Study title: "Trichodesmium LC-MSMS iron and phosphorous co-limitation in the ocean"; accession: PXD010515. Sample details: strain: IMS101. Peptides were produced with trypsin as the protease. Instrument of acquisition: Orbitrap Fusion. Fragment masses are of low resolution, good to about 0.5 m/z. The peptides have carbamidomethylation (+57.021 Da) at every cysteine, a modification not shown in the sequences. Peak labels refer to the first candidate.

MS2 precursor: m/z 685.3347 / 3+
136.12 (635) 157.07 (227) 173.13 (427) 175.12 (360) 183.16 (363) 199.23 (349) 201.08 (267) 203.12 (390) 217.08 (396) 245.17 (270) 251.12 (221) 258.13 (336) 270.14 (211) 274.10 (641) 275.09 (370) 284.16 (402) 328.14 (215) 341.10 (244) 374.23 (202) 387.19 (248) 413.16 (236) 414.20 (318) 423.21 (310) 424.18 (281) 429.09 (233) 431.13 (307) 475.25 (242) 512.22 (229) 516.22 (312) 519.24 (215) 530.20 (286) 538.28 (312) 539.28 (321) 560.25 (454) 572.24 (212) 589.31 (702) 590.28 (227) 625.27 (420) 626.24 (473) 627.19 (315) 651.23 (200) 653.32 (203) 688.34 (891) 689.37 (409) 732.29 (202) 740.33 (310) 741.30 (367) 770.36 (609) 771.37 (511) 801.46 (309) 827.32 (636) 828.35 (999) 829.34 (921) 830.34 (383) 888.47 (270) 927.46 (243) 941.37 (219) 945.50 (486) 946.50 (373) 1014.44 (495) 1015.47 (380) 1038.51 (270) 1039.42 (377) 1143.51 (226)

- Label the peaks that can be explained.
  Y immonium = 136.12 | a2 = 175.12 | b2 = 203.12 | b3 = 274.10 | y3 = 374.23 | b4 = 387.19 | y4 = 475.25 | b5 = 516.22 | y5-NH3 = 572.24 | y5 = 589.31 | y5 iso1 = 590.28 | y12-NH3^2 or y12-H2O^2 = 653.32 | y6 = 688.34 | y6 iso1 = 689.37 | b7 = 732.29 | y14^2 = 770.36 | y7 = 801.46 | y8 = 888.47 | y9-H2O = 927.46 | y9 = 945.50 | y9 iso1 = 946.50

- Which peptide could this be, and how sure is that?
  * SDALEDTVDYGSIVNTVQK: near certain